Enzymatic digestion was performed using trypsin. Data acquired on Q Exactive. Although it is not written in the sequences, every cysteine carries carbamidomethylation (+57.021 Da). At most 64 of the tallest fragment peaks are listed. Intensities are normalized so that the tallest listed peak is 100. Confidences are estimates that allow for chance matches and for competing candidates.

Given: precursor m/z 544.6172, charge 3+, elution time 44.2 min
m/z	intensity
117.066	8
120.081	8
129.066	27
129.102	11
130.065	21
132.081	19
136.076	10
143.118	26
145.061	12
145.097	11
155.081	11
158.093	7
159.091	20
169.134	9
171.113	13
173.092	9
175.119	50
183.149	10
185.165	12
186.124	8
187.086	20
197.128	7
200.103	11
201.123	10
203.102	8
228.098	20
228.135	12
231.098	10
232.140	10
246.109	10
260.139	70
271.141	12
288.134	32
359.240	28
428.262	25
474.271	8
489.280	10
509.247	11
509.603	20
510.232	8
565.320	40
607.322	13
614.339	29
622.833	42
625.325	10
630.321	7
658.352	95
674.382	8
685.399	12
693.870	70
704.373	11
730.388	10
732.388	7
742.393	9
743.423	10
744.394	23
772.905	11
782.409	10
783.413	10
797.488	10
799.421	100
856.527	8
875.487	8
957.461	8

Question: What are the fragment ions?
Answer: a2 117.07, b2 145.06, y1-NH3 158.09, y1 175.12, b3-H2O 228.10, b3 246.11, y3 359.24, y4 474.27, y10^2 565.32, y11^2 622.83, y12^2 658.35, y6 674.38, y13^2 693.87, y14^2 744.39, y15^2 772.91

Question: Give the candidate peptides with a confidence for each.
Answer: SGTAADALRDTVDLAR (prob. 0.99)

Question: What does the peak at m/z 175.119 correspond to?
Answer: Peak at m/z 175.119, assigned y1: the last residue (R), charge 1+.

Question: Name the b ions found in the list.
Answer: b2 and b3.

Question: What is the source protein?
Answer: FMN-dependent alkanal monooxygenase (FRAAL4095, Q0RID3), residues 18 to 33.